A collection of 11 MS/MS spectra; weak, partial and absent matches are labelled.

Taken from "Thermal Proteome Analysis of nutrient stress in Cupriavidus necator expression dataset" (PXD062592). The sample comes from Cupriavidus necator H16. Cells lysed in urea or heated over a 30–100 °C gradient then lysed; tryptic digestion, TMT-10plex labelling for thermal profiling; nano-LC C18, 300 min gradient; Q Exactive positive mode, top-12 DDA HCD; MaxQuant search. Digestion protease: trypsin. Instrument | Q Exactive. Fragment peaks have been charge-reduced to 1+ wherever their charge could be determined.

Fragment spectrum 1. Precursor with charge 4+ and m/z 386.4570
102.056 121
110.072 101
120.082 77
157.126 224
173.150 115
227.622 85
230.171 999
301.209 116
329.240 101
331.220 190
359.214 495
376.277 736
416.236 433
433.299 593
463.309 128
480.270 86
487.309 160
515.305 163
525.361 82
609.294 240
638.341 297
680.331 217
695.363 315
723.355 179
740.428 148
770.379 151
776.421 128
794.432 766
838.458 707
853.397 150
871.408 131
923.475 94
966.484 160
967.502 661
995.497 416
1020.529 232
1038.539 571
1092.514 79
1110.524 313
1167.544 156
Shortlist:
* (+229.16)-EGVITVEDGK(+229.16) + a calcium ion in place of two protons (+37.947 Da) (site open) (confidence 90%)
Protein match: Chaperonin GroEL (groEL, Q0KDR7)
Fragment annotation: 230.171 whole tag; 376.277 y1; 967.502 a7; 433.299 y2; 359.214 b1; 416.236 b2; 995.497 b7; 1110.524 b8; 331.220 a1; 515.305 b3; 487.309 a3; 1167.544 b9; 102.056 Imm-E; 1092.514 b8-H2O

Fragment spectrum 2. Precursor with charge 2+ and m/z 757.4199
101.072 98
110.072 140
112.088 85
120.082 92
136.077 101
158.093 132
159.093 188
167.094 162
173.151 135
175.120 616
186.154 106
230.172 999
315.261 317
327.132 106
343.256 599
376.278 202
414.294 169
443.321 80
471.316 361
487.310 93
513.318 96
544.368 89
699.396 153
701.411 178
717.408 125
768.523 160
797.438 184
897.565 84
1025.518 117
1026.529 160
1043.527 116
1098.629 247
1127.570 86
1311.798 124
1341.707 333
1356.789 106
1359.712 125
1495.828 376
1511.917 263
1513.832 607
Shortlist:
* (+229.16)-LQPGGDW(+15.99)QIVR (confidence 65%)
* (+229.16)-LQP(+15.99)GGDWQIVR (confidence 5%)
* something else (confidence 30%)
Fragment annotation, assuming the first: 230.172 whole tag; 175.120 y1; 1513.832 p; 343.256 b1; 471.316 b2; 315.261 a1; 159.093 Imm-W; 797.438 b6; 158.093 y1-NH3; 717.408 y5; 1025.518 y9-H2O; 1043.527 y9; 327.132 internal PGGD; 101.072 Imm-Q; 1127.570 b8; 112.088 Imm-R-NH3; 443.321 a2

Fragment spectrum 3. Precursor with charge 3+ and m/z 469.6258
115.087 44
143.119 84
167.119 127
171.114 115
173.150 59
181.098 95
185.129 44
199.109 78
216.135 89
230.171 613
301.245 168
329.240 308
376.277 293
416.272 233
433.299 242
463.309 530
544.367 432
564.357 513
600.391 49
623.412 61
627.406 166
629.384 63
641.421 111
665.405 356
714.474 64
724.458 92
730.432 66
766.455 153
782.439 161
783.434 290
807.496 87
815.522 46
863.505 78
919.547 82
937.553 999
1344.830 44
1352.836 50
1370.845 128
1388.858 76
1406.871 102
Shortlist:
* VSK(+229.16)PTTTSK(+229.16) (confidence 99%)
Modifications: a TMT 6/10/11-plex tag on K3 and a TMT 6/10/11-plex tag on K9; Protein match: Chaperonin GroEL (groEL, Q0KDR7)
Fragment annotation: 230.171 whole tag; 463.309 y2; 564.357 y3; 544.367 b3; 665.405 y4; 376.277 y1; 766.455 y5; 641.421 b4; 1406.871 p; 724.458 b5-H2O; 863.505 y6; 623.412 b4-H2O

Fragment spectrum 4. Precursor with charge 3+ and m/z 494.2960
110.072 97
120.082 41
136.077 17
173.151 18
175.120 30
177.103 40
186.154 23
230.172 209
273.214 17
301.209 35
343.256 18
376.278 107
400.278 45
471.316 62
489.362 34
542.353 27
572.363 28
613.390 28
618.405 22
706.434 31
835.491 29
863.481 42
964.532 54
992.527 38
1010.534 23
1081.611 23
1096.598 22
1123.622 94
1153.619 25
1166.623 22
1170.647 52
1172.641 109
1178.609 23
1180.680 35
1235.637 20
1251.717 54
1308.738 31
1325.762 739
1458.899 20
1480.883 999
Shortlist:
* (+229.16)-AVAAAVEELK(+229.16) plus a sodium ion in place of a proton (+21.982 Da), site not determined (confidence 90%)
Protein match: Chaperonin GroEL (groEL, Q0KDR7)
Fragment annotation: 1480.883 p; 230.172 whole tag; 376.278 y1; 471.316 b3; 964.532 a8; 400.278 b2; 863.481 b7; 992.527 b8; 301.209 b1; 1180.680 y9; 489.362 y2; 835.491 a7; 613.390 b5; 542.353 b4; 1081.611 y8; 618.405 y3; 273.214 a1

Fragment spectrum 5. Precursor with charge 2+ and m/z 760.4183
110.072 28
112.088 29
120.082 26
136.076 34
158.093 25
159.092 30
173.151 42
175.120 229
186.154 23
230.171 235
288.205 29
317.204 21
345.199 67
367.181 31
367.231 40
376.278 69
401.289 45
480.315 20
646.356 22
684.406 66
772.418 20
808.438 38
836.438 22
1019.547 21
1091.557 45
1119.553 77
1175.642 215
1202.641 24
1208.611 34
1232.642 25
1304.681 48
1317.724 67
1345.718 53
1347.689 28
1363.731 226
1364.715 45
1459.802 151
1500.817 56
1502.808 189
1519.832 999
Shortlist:
* (+229.16)-DILNEGPEILR and a sodium ion in place of a proton (+21.982 Da), position not fixed by the fragments (confidence 90%)
Fragment annotation: 1519.832 p; 230.171 whole tag; 175.120 y1; 1175.642 y10; 1119.553 b8; 1317.724 a10; 345.199 b1; 684.406 y6; 1345.718 b10; 401.289 y3; 1091.557 a8; 808.438 a5; 288.205 y2; 112.088 Imm-R-NH3; 1232.642 b9; 158.093 y1-NH3; 836.438 b5; 317.204 a1

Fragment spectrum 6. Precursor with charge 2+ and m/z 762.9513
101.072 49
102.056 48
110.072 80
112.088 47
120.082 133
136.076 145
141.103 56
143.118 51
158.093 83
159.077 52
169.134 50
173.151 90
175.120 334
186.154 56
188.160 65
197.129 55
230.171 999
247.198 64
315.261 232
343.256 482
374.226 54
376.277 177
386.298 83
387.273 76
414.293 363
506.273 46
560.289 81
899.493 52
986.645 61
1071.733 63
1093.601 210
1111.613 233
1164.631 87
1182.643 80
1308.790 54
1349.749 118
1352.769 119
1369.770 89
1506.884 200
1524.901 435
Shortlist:
* (+229.16)-LAPP(+15.99)QVSAEVLR (confidence 20%)
* (+229.16)-LAP(+15.99)PQVSAEVLR (confidence 20%)
* something else (confidence 60%)
Fragment annotation, assuming the first: 230.171 whole tag; 343.256 b1; 1524.901 p; 414.293 b2; 175.120 y1; 1111.613 y10; 315.261 a1; 1093.601 y10-H2O; 1164.631 y11-H2O; 386.298 a2; 158.093 y1-NH3; 1182.643 y11; 387.273 y3; 101.072 Imm-Q; 102.056 Imm-E; 112.088 Imm-R-NH3

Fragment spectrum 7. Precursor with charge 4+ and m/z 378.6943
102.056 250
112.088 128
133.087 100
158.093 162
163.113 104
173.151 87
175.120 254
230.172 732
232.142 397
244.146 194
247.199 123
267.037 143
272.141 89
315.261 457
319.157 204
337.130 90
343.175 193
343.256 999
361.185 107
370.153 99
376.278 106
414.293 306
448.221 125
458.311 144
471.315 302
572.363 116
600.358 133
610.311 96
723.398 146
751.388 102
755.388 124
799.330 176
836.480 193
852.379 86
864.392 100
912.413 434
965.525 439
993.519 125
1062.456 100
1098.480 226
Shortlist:
* (+229.16)-LAGELLEASEGR and a calcium ion in place of two protons (+37.947 Da), position not fixed by the fragments (confidence 90%)
Protein match: Small ribosomal subunit protein uS7 (rpsG, Q0K610)
Fragment annotation: 343.256 b1; 230.172 whole tag; 315.261 a1; 965.525 a7; 912.413 y8; 232.142 y2; 414.293 b2; 471.315 b3; 175.120 y1; 102.056 Imm-E; 1098.480 y10; 343.175 y3-H2O; 799.330 y7; 158.093 y1-NH3; 600.358 b4; 112.088 Imm-R-NH3; 993.519 b7; 448.221 y4; 572.363 a4; 361.185 y3

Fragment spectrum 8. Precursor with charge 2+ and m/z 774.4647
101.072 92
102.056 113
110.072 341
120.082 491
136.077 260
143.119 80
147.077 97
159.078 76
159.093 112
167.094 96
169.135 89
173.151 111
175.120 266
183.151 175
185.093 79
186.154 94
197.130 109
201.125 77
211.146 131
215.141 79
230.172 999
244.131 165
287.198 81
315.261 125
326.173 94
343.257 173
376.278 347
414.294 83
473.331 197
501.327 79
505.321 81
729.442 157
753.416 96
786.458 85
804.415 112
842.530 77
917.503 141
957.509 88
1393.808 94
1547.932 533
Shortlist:
* (+229.16)-LASW(+15.99)LNLEK(+229.16) (confidence 60%)
* something else (confidence 40%)
Fragment annotation: 230.172 whole tag; 1547.932 p; 376.278 y1; 473.331 a3; 343.257 b1; 315.261 a1; 102.056 Imm-E; 159.093 Imm-W; 414.294 b2; 505.321 y2; 501.327 b3

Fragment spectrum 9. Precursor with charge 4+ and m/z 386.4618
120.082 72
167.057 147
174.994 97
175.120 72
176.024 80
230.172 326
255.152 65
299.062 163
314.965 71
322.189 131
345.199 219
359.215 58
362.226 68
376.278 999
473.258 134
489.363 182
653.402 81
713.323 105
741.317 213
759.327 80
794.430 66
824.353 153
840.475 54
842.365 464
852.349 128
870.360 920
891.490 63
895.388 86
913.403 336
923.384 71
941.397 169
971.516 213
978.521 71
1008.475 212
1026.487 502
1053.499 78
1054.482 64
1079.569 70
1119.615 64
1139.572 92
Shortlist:
* (+229.16)-DQVMEALLK(+229.16) plus a calcium ion in place of two protons (+37.947 Da), site not determined (confidence 90%)
Protein match: Trigger factor (tig, Q0KBK5)
Fragment annotation: 376.278 y1; 870.360 b5; 1026.487 a7; 842.365 a5; 913.403 a6; 230.172 whole tag; 345.199 b1; 971.516 y6; 489.363 y2; 941.397 b6; 473.258 b2; 852.349 b5-H2O; 923.384 b6-H2O; 1054.482 b7; 840.475 y5

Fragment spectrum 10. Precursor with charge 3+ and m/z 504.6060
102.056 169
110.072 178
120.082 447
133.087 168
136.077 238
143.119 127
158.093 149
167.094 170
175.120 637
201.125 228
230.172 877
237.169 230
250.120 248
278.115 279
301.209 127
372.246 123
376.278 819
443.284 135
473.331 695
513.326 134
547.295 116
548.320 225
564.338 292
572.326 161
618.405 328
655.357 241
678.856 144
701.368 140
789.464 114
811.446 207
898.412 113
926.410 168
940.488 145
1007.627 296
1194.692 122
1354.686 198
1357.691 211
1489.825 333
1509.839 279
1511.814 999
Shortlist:
* (+229.16)-AAAEEAGLPLYR and a sodium ion in place of a proton (+21.982 Da), position not fixed by the fragments (confidence 90%)
Protein match: Enolase (eno, Q0KCE2)
Fragment annotation: 1511.814 p; 230.172 whole tag; 175.120 y1; 136.077 Imm-Y; 548.320 y4; 102.056 Imm-E; 572.326 b4; 158.093 y1-NH3; 940.488 y8; 443.284 b3; 301.209 b1; 372.246 b2; 789.464 y7

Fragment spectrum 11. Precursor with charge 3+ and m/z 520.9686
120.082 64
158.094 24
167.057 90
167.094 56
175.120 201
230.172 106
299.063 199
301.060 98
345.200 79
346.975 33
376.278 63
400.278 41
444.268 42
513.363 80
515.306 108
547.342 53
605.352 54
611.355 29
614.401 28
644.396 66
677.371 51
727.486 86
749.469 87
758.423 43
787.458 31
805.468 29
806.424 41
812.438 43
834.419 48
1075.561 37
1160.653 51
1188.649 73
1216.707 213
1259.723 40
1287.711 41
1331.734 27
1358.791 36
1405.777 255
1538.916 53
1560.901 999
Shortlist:
* (+229.16)-DVAPAELGALVVR with a sodium ion in place of a proton (+21.982 Da); the site is not settled (confidence 90%)
Protein match: Beta-ketothiolase BktB (bktB, Q0KBP1)
Fragment annotation: 1560.901 p; 1216.707 y12; 175.120 y1; 515.306 b3; 230.172 whole tag; 727.486 y7; 345.200 b1; 1188.649 b10; 1160.653 a10; 834.419 b6; 444.268 b2; 1287.711 b11; 806.424 a6; 1259.723 a11; 1075.561 b9; 614.401 y6; 158.094 y1-NH3